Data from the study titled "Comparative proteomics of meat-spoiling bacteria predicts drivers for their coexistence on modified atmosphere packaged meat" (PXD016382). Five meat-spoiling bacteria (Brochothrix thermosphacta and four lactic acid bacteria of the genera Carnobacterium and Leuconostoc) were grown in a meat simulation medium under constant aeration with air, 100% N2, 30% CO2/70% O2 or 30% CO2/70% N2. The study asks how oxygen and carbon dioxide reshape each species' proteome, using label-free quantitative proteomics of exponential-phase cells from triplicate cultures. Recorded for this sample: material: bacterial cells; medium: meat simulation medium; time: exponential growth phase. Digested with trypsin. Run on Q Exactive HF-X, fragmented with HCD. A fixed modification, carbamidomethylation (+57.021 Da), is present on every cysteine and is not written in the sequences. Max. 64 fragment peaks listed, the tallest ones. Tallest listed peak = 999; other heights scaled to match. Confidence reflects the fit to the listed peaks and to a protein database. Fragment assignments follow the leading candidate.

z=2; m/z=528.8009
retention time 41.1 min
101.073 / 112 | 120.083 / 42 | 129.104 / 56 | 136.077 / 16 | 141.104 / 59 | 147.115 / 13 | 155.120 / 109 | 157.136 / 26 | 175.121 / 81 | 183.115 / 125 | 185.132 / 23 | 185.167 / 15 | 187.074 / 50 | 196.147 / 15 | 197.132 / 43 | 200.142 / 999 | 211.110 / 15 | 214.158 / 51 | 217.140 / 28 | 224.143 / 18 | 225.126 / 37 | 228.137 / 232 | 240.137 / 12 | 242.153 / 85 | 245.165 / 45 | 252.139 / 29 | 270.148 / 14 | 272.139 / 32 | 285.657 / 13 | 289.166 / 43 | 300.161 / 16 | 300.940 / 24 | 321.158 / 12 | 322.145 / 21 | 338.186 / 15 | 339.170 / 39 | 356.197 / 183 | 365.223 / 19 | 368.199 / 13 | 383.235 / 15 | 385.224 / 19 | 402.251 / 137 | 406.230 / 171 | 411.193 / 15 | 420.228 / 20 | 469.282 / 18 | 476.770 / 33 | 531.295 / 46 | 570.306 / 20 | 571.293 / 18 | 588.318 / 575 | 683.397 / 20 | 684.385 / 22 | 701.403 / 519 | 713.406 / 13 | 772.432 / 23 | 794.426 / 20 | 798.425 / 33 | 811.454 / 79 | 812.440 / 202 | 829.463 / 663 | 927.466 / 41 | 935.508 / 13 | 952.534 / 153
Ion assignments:
  175.121 y1+
  289.166 y2+
  402.251 y3+
  531.295 y4+
  588.318 y5+
  701.403 y6+
  829.463 y7+
  228.137 b2+
  356.197 b3+
  469.282 b4+
  272.139 y2-NH3+
  385.224 y3-NH3+
  570.306 y5-H2O+
  571.293 y5-NH3+
  285.657 y5-H2O++
  683.397 y6-H2O+
  811.454 y7-H2O+
  812.440 y7-NH3+
  406.230 y7-H2O++
  211.110 b2-NH3+
  338.186 b3-H2O+
  339.170 b3-NH3+
  200.142 a2+
  187.074 int(GE)
  214.158 int(IQ-CO)
  242.153 int(IQ)
  300.161 int(LGE)
  101.073 Imm-Q
Peptide matches:
* NIQLGELNR	99%
Modified residues: none
Chemical formula: C44H77N15O15
Matched intensity: 79%
Cleavages seen: 7 of 8
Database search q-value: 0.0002
Taxon: Carnobacterium divergens
Observed mass: 1055.587 Da
Order not shown by the fragments: N1-I2